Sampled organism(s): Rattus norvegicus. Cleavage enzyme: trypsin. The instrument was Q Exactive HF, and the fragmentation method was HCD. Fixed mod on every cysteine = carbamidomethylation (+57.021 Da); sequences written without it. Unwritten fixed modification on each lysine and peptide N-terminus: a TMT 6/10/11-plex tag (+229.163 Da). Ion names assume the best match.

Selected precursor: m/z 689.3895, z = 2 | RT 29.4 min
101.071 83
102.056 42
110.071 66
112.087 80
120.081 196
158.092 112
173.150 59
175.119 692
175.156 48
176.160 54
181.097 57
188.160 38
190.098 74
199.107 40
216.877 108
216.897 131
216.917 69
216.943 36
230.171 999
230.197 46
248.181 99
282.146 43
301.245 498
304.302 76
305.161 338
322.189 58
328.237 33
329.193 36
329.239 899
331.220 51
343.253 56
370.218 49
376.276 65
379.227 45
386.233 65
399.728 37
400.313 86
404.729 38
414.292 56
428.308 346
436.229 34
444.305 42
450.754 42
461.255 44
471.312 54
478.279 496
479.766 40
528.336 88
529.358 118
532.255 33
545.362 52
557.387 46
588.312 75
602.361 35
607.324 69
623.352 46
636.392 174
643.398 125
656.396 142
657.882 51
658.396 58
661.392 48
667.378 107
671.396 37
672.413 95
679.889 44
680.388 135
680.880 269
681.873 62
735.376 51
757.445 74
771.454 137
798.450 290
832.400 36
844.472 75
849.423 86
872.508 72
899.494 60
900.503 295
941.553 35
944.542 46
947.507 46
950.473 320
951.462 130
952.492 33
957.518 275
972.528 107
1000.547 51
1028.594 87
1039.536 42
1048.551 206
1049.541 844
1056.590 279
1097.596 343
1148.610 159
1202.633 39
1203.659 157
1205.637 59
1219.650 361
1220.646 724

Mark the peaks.
y1 +R 175.119
y2 +F 322.189
y4 +GV 478.279
y5 +E 607.324
y6 +Q 735.376
y7 +N 849.423
y8 +T 950.473
y9 +V 1049.541
b1 +V 329.239
b2 +V 428.308
b3 +T 529.358
b4 +N 643.398
b5 +Q 771.454
b6 +E 900.503
b7 +G 957.518
b8 +V 1056.590
b9 +F 1203.659
y1-NH3 158.092
y2-NH3 305.161
y4-NH3 461.255
y7-NH3 832.400
a1 301.245
a2 400.313
a6 872.508
a8 1028.594
parent-H2O^2+ 680.388
parent-NH3^2+ 680.880
Q immonium 101.071
E immonium 102.056
R-NH3 immonium 112.087
F immonium 120.081
whole tag 230.171

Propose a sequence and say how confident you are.
VVTNQEGVFR (0.99)

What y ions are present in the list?
y1, y2, y4, y5, y6, y7, y8 and y9.

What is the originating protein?
Phosphatidylinositol-3-phosphatase SAC1 (Sacm1l, Q9ES21), residues 377 to 386.

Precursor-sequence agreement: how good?
Compared with the calculated m/z (689.3880), the error amounts to +2.1 ppm.